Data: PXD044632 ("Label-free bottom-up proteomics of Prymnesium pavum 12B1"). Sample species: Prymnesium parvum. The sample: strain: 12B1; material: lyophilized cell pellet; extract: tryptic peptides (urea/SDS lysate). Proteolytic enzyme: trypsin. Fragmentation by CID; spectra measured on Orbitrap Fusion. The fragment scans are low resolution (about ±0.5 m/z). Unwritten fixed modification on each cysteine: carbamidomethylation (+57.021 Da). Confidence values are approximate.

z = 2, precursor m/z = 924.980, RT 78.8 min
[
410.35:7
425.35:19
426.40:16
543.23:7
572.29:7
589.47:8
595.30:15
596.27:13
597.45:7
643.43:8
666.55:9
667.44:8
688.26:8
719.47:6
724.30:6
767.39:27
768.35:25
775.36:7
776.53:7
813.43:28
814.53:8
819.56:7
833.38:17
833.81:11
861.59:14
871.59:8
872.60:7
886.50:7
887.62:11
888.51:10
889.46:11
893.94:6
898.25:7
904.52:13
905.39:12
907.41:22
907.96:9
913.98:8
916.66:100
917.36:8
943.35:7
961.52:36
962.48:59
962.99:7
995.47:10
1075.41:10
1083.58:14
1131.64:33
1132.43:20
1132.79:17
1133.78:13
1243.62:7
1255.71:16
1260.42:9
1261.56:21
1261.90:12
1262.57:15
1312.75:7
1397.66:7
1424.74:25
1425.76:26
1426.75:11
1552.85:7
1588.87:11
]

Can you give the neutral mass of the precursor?
The calculation (m/z − 1.00728) × 2 returns 1847.945 Da.

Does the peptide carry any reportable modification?
Negative.

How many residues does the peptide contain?
Length: 17 residues.

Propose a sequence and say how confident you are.
ALIQYEGIGHTAGIYSR (prob. 0.99)

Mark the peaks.
425.35 (y(3)), 595.30 (y(5)), 666.55 (y(6)), 767.39 (y(7)), 904.52 (y(8)), 961.52 (y(9)), 1131.64 (y(11)), 1260.42 (y(12)), 776.53 (y(14) 2+), 889.46 (y(16) 2+), 589.47 (b(5)), 775.36 (b(7)), 1424.74 (b(14)), 886.50 (y(8)-H2O), 943.35 (y(9)-H2O), 1243.62 (y(12)-NH3), 572.29 (b(5)-NH3), 871.59 (b(8)-NH3), 1425.76 (b(14) 13C)

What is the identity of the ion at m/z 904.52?
The signal at m/z 904.52 corresponds to y(8), namely the last 8 residues (HTAGIYSR), charge 1+.

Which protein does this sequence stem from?
Aldehyde-alcohol dehydrogenase (AB1Y20_021658, A0AB34JLU9), residues 359 to 375 (shared; other genes: 3).

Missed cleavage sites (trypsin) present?
The peptide contains none.